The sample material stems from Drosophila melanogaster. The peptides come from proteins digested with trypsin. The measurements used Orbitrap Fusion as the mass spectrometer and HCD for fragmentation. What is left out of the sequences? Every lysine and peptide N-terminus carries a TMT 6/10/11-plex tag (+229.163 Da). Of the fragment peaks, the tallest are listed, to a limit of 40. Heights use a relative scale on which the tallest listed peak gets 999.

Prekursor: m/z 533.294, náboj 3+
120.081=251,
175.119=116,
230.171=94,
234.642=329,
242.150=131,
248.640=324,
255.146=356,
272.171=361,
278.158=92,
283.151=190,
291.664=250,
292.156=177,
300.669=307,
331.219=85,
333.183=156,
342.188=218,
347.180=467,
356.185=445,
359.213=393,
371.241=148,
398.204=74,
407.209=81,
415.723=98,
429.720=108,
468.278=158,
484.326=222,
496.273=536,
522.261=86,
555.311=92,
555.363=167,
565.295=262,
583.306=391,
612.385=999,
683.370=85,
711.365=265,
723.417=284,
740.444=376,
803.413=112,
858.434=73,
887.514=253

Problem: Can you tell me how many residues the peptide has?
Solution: Residues: 12.

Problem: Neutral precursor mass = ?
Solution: Mass (neutral) 1596.860 Da, computed as (m/z − 1.00728) × 3.

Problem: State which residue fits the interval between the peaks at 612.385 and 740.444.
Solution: The distance between the peaks is 128.059, which fits the residue mass of glutamine (Q), 128.059.

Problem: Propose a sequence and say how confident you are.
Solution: EHSQFQGALVPR
Estimated confidence: almost certain, 99%

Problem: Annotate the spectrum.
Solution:
y1 175.119
y2 272.171
y3 371.241
y4 484.326
y5 555.363
y6 612.385
y7 740.444
y8 887.514
b1 359.213
b2 496.273
b2^2+ 248.640
b3 583.306
b3^2+ 292.156
b4 711.365
b4^2+ 356.185
b5 858.434
b5^2+ 429.720
b7^2+ 522.261
y2-17 255.146
y7-17 723.417
b3-18 565.295
b3-18^2+ 283.151
b4-18^2+ 347.180
a1 331.219
a2 468.278
a3 555.311
a4 683.370
internal GAL 242.150
immonium F 120.081
tag ion 230.171

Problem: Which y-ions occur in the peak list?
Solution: y1, y2, y3, y4, y5, y6, y7 and y8.

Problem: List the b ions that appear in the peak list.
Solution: b1, b2, b3, b4, b5 and b7.

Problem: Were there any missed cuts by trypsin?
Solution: It has none.

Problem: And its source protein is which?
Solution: IP06473p (Dmel\CG14130, Q9VTP1), residues 232 to 243.